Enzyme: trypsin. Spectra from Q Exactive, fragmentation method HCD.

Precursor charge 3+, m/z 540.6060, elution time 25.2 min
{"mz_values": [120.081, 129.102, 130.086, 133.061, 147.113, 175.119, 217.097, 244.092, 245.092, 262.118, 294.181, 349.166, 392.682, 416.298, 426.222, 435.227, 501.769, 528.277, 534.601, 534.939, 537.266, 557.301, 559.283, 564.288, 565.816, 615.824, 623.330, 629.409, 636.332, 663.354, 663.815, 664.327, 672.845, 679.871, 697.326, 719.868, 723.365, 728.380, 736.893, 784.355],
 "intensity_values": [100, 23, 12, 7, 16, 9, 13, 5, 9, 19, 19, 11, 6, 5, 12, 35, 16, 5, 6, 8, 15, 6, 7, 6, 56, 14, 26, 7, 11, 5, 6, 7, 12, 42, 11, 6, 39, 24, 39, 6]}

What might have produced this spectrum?
[Gln->pyro-Glu]-QEGRKDSLSVNEFK
Est. probability: 0.99

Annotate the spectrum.
120.081 imm(F) | 129.102 y1-H2O | 130.086 y1-NH3 | 147.113 y1 | 294.181 y2 | 349.166 b6^2 | 392.682 b7^2 | 534.601 p-H2O^3 | 534.939 p-H2O^3 isotope | 537.266 y4 | 564.288 b5-H2O | 636.332 y5 | 663.815 b12^2 | 697.326 b6 | 723.365 y6 | 784.355 b7

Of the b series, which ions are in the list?
b6, b7 and b12.